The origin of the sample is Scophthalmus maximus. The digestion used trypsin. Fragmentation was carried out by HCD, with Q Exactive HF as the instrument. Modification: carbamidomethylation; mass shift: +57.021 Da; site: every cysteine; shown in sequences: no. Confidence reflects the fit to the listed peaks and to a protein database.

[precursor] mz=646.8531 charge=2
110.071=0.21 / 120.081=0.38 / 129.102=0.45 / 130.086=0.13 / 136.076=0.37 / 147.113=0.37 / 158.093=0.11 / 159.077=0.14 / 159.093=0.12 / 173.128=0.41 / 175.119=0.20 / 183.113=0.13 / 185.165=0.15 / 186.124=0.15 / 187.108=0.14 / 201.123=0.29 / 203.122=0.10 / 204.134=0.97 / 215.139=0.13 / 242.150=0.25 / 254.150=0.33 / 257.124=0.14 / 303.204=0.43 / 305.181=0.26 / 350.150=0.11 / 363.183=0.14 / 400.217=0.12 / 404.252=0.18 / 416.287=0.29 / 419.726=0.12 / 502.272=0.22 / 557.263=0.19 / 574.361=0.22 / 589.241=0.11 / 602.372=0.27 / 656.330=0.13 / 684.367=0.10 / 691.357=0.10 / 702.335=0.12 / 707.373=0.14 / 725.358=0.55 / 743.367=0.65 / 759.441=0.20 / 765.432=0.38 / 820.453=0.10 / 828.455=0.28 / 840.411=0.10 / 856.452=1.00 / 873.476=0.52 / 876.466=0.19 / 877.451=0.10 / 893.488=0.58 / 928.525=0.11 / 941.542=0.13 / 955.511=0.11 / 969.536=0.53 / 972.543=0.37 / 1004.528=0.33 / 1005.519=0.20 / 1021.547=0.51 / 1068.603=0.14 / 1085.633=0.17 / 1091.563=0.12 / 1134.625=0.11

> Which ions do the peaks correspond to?
y1+ = 147.11; y2+ = 204.13; y3+ = 303.20; y4+ = 416.29; y5+ = 602.37; y6+ = 765.43; y7+ = 893.49; y8+ = 1021.55; y9+ = 1134.63; b2+ = 159.08; b4+ = 400.22; y1-H2O+ = 129.10; y1-NH3+ = 130.09; y2-H2O+ = 186.12; y2-NH3+ = 187.11; y7-NH3+ = 876.47; y8-NH3+ = 1004.53; b3-H2O+ = 254.15; imm Y = 136.08; imm W = 159.09

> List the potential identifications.
ASIQQYWLVGK
Probability correct: 0.99
Probable second peptide in the scan: REVGDVSILVNNAGIVTGK, charge 3, m/z 647.70; its peaks: y3+ = 305.18; y4+ = 404.25; b7+ = 743.37; y8+ = 759.44; b8+ = 856.45; y9+ = 873.48; b9+ = 969.54; y10+ = 972.54; b10+ = 1068.60; y11+ = 1085.63